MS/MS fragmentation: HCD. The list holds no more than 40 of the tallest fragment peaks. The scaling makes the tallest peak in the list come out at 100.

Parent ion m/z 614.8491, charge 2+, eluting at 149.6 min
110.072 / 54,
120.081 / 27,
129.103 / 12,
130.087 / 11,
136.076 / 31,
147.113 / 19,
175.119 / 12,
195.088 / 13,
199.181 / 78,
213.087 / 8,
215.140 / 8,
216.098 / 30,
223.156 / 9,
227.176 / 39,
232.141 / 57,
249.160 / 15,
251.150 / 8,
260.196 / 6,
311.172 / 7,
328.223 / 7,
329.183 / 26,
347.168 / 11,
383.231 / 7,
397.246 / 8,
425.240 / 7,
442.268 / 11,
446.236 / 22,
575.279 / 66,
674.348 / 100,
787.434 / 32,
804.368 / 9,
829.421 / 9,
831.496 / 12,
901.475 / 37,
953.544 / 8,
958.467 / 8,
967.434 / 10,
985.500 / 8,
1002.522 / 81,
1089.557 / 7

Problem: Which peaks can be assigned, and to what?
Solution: y1 (175.119); y2 (232.141); y3 (347.168); y4 (446.236); y5 (575.279); y6 (674.348); y7 (787.434); y8 (901.475); y9 (1002.522); b2 (227.176); b3 (328.223); b4 (442.268); y9-NH3 (985.500); b4-NH3 (425.240); a2 (199.181); internal-LT (215.140); internal-TN (216.098); internal-LTN-H2O (311.172); internal-LTN (329.183)

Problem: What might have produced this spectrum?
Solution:
* LLTNLVEVDGR | 99%

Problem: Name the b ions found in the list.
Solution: b2, b3 and b4.

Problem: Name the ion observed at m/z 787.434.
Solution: The ion y7 accounts for m/z 787.434: the last 7 residues (LVEVDGR), charge 1+.